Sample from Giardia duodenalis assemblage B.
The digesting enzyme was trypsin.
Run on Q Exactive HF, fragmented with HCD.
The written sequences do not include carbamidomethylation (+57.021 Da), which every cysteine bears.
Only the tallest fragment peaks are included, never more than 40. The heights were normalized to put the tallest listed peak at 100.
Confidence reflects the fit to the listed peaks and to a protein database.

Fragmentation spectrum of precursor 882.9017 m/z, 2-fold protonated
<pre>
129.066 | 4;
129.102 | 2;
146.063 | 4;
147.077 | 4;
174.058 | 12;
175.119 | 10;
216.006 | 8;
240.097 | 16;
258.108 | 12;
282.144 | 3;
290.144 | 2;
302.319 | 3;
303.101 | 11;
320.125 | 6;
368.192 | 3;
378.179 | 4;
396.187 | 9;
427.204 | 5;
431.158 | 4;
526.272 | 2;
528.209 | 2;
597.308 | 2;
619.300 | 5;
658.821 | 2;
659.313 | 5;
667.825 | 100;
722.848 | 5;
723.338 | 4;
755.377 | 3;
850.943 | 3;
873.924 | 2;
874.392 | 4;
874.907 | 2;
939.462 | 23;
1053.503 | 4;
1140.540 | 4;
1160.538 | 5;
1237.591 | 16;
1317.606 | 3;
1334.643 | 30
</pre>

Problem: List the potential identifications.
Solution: [Acetyl]-MEQPPSNPSSAAVHDR (confidence 0.99)

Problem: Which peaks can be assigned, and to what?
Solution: 175.119 y1; 290.144 y2; 427.204 y3; 526.272 y4; 597.308 y5; 755.377 y7; 939.462 y9; 1053.503 y10; 1140.540 y11; 1237.591 y12; 619.300 y12++; 1334.643 y13; 667.825 y13++; 174.058 b1; 303.101 b2; 431.158 b3; 528.209 b4; 1317.606 y13-NH3; 658.821 y13-H2O++; 659.313 y13-NH3++; 722.848 y14-H2O++; 723.338 y14-NH3++; 146.063 a1; 874.392 precursor-NH3++; 240.097 internal-EQ-H2O; 258.108 internal-EQ; 282.144 internal-PPS; 396.187 internal-PPSN

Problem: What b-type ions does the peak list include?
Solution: b1, b2, b3 and b4.